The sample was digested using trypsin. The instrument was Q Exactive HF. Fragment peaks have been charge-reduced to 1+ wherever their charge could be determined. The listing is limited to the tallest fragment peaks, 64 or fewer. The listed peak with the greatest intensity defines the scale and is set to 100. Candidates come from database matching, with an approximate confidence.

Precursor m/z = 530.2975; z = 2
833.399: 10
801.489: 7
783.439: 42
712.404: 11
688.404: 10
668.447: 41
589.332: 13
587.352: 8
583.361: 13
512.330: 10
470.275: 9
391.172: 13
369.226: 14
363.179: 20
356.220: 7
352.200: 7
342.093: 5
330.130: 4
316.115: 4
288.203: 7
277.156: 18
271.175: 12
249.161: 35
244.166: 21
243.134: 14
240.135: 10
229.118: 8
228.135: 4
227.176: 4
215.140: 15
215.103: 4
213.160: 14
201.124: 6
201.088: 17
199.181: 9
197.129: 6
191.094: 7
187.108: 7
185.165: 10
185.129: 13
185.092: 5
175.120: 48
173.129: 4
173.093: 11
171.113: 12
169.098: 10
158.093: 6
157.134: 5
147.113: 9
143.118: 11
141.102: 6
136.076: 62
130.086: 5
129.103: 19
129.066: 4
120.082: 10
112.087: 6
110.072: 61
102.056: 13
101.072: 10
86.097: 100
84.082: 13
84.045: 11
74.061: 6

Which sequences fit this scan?
YLAELTPPR - 0.99

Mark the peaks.
86.097 (imm. L/I), 136.076 (imm. Y), 175.120 (y(1)+), 783.439 (y(7)+), 249.161 (a(2)+), 277.156 (b(2)+), 369.226 (y(3)+), 102.056 (imm. E), 583.361 (y(5)+), 712.404 (y(6)+), 84.045 (imm. E-H2O), 470.275 (y(4)+), 352.200 (y(3)-NH3+), 158.093 (y(1)-NH3+), 74.061 (imm. T), 112.087 (imm. R-NH3)

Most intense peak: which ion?
m/z 86.097 is identified as imm. L/I, representing the immonium ion of leucine or isoleucine.

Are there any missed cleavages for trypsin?
It has none.